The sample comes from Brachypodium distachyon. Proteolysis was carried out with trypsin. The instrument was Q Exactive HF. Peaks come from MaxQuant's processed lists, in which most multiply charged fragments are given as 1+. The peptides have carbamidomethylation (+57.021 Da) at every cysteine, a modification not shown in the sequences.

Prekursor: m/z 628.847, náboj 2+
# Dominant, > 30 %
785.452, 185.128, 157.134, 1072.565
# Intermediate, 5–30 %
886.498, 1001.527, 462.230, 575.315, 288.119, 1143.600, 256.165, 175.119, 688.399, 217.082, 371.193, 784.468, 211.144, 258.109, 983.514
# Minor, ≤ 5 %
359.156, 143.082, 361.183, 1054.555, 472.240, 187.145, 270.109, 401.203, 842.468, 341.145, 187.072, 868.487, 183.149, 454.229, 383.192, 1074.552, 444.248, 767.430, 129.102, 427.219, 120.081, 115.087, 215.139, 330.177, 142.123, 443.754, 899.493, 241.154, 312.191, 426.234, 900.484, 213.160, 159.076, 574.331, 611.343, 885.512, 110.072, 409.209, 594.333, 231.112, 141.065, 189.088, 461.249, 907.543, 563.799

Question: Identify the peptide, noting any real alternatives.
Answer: LAADTPLLTGQ(deam)R
Match confidence: 0.98

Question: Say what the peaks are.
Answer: {"115.087": "int. AA-CO", "141.065": "int. TG-H2O", "143.082": "int. AA", "157.134": "a2", "159.076": "int. TG", "175.119": "y1", "183.149": "int. PL-CO", "185.128": "b2", "187.072": "int. AD", "187.145": "int. LT-CO", "189.088": "int. DT-CO", "211.144": "int. PL", "215.139": "int. LT", "217.082": "int. DT", "256.165": "b3", "258.109": "int. AAD", "270.109": "int. ADT-H2O", "288.119": "int. ADT", "312.191": "int. TPL", "359.156": "int. AADT", "361.183": "y3", "371.193": "b4", "401.203": "int. LTGQ(deam)", "427.219": "int. DTPL", "443.754": "y8 2+", "444.248": "a5", "454.229": "b5-H2O", "462.230": "y4", "472.240": "b5", "575.315": "y5", "611.343": "int. PLLTGQ(deam)", "688.399": "y6", "785.452": "y7", "868.487": "y8-H2O", "886.498": "y8", "983.514": "y9-H2O", "1001.527": "y9", "1054.555": "y10-H2O", "1072.565": "y10", "1143.600": "y11"}

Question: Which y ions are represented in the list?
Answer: y1, y3, y4, y5, y6, y7, y8, y9, y10 and y11.

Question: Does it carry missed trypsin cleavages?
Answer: None were missed.

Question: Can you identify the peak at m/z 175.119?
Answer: The peak at m/z 175.119 belongs to y1, i.e. the last residue (R), charge 1+.

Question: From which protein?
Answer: V-type proton ATPase catalytic subunit A (LOC100837180, I1HXT6), residues 221 to 232; it is shared, with other genes numbering 1.